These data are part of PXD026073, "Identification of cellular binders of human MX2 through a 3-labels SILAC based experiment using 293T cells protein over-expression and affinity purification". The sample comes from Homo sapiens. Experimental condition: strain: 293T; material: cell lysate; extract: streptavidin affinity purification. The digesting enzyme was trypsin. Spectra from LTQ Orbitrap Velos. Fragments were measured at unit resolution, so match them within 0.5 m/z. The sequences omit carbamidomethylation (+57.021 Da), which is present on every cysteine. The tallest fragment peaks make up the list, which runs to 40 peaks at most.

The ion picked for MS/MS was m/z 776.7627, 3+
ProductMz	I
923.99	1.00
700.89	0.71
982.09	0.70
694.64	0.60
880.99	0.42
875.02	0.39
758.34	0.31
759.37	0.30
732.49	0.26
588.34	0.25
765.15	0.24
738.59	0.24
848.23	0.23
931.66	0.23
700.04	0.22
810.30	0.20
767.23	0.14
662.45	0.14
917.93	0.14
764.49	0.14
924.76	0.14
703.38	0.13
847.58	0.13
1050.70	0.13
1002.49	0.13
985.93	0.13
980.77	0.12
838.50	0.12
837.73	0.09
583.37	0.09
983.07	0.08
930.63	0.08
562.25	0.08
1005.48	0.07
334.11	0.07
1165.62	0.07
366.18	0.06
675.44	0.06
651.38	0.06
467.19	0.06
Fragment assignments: {"700.89": "y19 3+", "982.09": "y18 2+", "875.02": "y16 2+", "588.34": "y5", "738.59": "y20 3+", "931.66": "y17 2+", "662.45": "y12 2+", "703.38": "y6", "1050.70": "y19 2+", "1002.49": "y9", "583.37": "y10 2+", "562.25": "b5-H2O", "1005.48": "b9", "1165.62": "y10", "366.18": "b3", "651.38": "b6", "467.19": "b4"}
Putative peptide: DIHTLAQLISAYSLVDPEK(+8)AK(+8)
ID confidence: almost certain
Modified residues: a heavy SILAC label on K19 and a heavy SILAC label on K21
Elemental formula: C92[13C]12H170N22[15N]4O33
Monoisotopic mass: 2327.2708 Da
Precursor mass error: -1.9 ppm
Protein match: Signal recognition particle subunit SRP72 (SRP72, O76094)
Organism: Homo sapiens
Stretches of unproven order: Q7-I9, S10-A11, S13-V15, P17-K21